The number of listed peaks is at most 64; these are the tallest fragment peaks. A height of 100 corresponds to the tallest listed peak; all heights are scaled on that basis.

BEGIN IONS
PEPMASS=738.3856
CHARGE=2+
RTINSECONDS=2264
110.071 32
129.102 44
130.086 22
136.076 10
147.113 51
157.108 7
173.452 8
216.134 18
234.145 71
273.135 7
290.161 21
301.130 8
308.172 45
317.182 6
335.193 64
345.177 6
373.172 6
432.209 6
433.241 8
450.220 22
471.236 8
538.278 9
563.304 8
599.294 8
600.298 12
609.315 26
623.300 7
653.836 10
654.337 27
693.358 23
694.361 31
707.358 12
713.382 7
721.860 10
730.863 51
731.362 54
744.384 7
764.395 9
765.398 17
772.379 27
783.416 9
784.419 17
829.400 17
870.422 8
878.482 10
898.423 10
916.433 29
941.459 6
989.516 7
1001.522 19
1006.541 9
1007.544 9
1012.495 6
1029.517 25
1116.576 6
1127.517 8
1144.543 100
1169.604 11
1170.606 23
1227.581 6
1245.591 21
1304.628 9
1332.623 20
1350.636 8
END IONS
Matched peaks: 147.113: y1 +K, 234.145: y2 +S, 433.241: y4 +AQ, 693.358: y6 +PY, 764.395: y7 +A, 308.172: b3 +GLH, 471.236: b4 +Y, 599.294: b5 +Q, 783.416: b7 +LA, 129.102: y1-H2O, 130.086: y1-NH3, 216.134: y2-H2O, 345.177: y3-NH3, 290.161: b3-H2O, 765.398: b7-H2O, 110.071: imm H, 136.076: imm Y
Putative peptide: GLHYQLAPYAQSK
Confidence: 99%
Lower-ranked matches: none
Chemical formula: C68H102N18O19
Theoretical neutral mass: 1474.7569 Da
Precursor mass error: -0.1 ppm
Matched intensity: 33%
Backbone bonds with an ion: 8 of 12
From protein: dTDP-4-dehydrorhamnose 3,5-epimerase (rfbC, A0AA86AN44)
Measured neutral mass: 1474.757 Da
Stretches of unproven order: G1-H3, P8-Y9, A10-Q11

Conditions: Organisms in this study: Sulfurospirillum multivorans and Sulfurospirillum cavolei NBRC 109482. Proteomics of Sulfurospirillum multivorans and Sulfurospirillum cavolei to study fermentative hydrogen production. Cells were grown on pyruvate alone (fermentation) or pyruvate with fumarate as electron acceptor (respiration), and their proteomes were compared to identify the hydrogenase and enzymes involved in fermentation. Conditions of this sample: material: cells; extract: crude extract, short SDS gel cleanup. The peptides result from digestion with trypsin. Fragmentation was carried out by HCD, with Orbitrap Fusion as the instrument.